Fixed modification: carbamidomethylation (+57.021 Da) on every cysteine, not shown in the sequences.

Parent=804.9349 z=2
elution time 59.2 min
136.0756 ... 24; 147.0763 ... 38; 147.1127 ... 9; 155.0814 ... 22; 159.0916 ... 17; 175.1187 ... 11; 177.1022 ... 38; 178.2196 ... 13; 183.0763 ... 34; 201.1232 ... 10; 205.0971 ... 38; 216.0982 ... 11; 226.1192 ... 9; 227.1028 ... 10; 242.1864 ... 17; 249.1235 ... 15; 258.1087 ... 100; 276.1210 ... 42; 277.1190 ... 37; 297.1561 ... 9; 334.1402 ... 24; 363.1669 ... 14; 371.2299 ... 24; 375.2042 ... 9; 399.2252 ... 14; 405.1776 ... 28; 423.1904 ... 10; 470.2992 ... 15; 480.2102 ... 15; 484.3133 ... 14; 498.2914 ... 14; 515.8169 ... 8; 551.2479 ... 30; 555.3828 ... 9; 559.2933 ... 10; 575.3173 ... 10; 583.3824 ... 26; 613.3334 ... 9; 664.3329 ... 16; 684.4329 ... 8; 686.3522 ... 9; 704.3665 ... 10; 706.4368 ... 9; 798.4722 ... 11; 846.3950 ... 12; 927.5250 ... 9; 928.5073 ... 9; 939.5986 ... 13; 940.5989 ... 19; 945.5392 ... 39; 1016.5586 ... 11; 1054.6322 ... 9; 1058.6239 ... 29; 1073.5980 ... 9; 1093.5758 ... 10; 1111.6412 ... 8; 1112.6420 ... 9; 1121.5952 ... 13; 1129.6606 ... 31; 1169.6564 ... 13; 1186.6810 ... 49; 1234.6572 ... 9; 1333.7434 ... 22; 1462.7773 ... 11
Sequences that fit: unidentified
Neutral mass: 1607.855 Da

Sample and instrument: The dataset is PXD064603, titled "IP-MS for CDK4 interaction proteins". The analysed material came from Homo sapiens. Flag immunoprecipitation-mass spectrometry was used to find proteins that interact with CDK4, seeking deubiquitinases that control CDK4 stability. HEK-293T cells were transfected with Flag-tagged CDK4 or an empty Flag vector and the anti-Flag pull-downs were compared. Sample conditions: strain: HEK-293T; material: cells; genotype: Flag empty vector; treatment: anti-Flag immunoprecipitation; time: 48 h after transfection; extract: Flag M2-agarose pull-down, SDS-PAGE. Digest: trypsin. Instrument = Orbitrap Fusion Lumos; fragmentation = HCD.